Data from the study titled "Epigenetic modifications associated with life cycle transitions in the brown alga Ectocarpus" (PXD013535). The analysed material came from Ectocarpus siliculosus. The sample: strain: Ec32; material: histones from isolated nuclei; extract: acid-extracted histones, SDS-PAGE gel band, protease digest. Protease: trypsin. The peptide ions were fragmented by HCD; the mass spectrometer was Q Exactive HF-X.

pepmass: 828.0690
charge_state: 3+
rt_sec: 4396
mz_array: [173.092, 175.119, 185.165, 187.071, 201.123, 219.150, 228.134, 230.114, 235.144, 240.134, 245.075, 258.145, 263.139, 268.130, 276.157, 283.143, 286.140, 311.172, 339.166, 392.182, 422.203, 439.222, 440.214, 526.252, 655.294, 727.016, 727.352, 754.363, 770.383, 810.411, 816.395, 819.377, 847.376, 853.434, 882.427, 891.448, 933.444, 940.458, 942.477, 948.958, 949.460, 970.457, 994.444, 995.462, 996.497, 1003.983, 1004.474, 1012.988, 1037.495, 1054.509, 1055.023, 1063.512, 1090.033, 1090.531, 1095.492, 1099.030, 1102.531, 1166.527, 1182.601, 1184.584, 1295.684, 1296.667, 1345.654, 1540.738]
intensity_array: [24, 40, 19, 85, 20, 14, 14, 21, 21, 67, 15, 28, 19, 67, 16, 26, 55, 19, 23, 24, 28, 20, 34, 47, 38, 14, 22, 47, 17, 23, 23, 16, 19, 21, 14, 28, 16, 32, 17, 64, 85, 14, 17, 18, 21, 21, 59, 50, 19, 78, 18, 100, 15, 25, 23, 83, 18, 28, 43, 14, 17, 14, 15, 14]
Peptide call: EGVATQDELDEIKNSVVESYEK
ID confidence: firm
Alternatives: nothing close
Elemental formula: C105H168N26O43
Theoretical neutral mass: 2481.1759 Da
Precursor error: +3.7 ppm
Share of listed intensity explained: 65%
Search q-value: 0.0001
From protein: 2-oxoglutarate dehydrogenase, mitochondrial (OGDC, D7FKZ0)
Residues: 505-526
Residues the ladder does not order: E1-G2, E8-L9, D10-E11, E21-K22
Ion assignments:
173.092,internal AT
187.071,b2+
228.134,internal GVA
230.114,internal TQ
245.075,internal DE
258.145,a3+
268.130,b3-H2O+
276.157,y2+
286.140,b3+
339.166,b4-H2O+
439.222,y3+
440.214,b5-H2O+
526.252,y4+
655.294,y5+
754.363,y6+
770.383,y13++
853.434,y7+
891.448,y15++
940.458,y8+
948.958,y16++
949.460,y16++ 13C
970.457,b18-NH3++
1003.983,y17-H2O++
1004.474,y17-NH3++
1012.988,y17++
1054.509,y9+
1063.512,y18++
1090.033,y19-H2O++
1090.531,y19-H2O++ 13C
1099.030,y19++
1182.601,y10+
1295.684,y11+